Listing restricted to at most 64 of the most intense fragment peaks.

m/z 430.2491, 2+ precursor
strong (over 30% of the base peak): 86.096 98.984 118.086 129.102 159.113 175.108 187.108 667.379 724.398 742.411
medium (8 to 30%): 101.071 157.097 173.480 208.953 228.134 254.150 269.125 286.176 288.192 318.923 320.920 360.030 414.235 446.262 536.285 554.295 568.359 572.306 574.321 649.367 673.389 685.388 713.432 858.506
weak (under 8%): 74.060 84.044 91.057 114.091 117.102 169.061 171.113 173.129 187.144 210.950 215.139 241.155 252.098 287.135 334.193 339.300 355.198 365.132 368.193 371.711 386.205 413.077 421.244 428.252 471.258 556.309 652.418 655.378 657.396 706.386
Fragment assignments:
118.09 → y1 +V
175.11 → y2 +G
288.19 → y3 +L
446.26 → y5 +GT
574.32 → y6 +Q
673.39 → y7 +V
187.11 → b2 +SV
286.18 → b3 +V
414.24 → b4 +Q
471.26 → b5 +G
572.31 → b6 +T
685.39 → b7 +L
742.41 → b8 +G
157.10 → y2-18
428.25 → y5-18
556.31 → y6-18
655.38 → y7-18
554.30 → b6-18
667.38 → b7-18
724.40 → b8-18
159.11 → a2
657.40 → a7
421.24 → prec-18^2
171.11 → int LG
187.14 → int TL-28
215.14 → int TL
228.13 → int VQ
269.13 → int QGT-18
287.14 → int QGT
386.21 → int VQGT
74.06 → imm(T)
84.04 → imm(Q-17)
86.10 → imm(L/I)
101.07 → imm(Q)
Proposed peptide: SVVQGTLGV
Estimated confidence: 0.99
Formula: C37H66N10O13; Explained intensity: 71%; Cleavages seen: 7 of 8; Protein's organism: Homo sapiens; Measured neutral mass: 858.484 Da; Stretches of unproven order: S1-V2

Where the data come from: The material is from Homo sapiens. Sample conditions: run type: fraction series; strain: SK-N-MC expressing HLA-A*02:01; material: cells; health: Ewing sarcoma; treatment: untreated; extract: HLA class I peptides (bb7.2 immunoprecipitation); fraction: 7. Sample preparation did not include digestion with a protease. Instrument used: Orbitrap Fusion.